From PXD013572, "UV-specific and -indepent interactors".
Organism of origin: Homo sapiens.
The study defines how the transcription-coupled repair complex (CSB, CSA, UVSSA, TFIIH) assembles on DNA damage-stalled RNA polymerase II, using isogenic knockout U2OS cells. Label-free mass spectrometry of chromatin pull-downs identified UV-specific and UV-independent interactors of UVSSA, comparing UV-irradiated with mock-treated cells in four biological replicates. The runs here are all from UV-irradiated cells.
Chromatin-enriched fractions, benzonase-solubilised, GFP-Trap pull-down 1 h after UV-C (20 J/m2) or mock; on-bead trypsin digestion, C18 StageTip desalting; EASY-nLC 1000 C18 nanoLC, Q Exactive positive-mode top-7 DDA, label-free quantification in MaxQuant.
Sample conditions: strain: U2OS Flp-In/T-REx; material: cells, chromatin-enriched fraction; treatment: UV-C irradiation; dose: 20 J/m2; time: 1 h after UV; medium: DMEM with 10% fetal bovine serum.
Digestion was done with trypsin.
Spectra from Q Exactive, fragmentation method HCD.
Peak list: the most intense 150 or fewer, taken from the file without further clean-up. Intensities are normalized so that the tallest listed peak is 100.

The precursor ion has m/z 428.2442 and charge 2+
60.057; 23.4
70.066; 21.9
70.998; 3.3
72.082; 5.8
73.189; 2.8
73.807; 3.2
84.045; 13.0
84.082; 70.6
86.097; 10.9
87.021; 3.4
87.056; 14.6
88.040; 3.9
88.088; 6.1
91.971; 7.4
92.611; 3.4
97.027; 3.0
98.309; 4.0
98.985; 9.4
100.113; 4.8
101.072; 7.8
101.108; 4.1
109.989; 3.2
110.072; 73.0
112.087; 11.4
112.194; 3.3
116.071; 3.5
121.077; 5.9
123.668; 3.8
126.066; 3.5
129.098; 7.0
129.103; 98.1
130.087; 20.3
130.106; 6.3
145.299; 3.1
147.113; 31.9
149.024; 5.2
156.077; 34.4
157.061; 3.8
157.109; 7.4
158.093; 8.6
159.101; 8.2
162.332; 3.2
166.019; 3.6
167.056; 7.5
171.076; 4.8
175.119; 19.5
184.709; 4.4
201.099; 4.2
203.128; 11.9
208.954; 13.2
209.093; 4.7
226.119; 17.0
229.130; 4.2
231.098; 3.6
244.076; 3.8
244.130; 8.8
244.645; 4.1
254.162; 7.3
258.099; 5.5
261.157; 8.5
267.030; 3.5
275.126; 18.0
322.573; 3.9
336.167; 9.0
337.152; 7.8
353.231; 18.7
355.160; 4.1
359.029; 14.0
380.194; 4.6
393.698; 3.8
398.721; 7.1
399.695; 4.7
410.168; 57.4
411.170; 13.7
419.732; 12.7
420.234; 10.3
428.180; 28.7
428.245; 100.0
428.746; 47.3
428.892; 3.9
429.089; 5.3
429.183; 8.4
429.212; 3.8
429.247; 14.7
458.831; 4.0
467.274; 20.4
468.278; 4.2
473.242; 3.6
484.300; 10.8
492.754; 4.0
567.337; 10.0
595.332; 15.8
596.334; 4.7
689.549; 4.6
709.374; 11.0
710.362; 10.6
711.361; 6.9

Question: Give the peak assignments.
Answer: 147.11 [y1], 261.16 [y2], 254.16 [b2], 353.23 [b3], 467.27 [b4], 595.33 [b5], 709.37 [b6], 129.10 [y1-H2O], 130.09 [y1-NH3], 244.13 [y2-NH3], 567.34 [a5], 419.73 [precursor-NH3++], 428.25 [precursor++], 70.07 [immonium P], 72.08 [immonium V], 84.05 [immonium Q-NH3], 84.08 [immonium K-NH3], 87.06 [immonium N], 101.07 [immonium Q], 101.11 [immonium K], 112.09 [immonium R-NH3], 130.11 [y1-H2O 13C], 420.23 [precursor-NH3++ 13C], 428.75 [precursor++ 13C], 468.28 [b4 13C], 596.33 [b5 13C]

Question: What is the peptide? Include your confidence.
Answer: RPVNQNK
Match probability: 98%

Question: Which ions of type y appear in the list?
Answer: y1 and y2.

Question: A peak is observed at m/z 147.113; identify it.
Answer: For m/z 147.113, the assignment is y1: the last residue (K), charge 1+.

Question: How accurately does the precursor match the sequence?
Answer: The m/z should be 428.2434 in theory, so the error is +1.9 ppm.

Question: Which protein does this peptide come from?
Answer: RNA-binding protein FXR1 (FXR1, P51114), residues 113 to 119.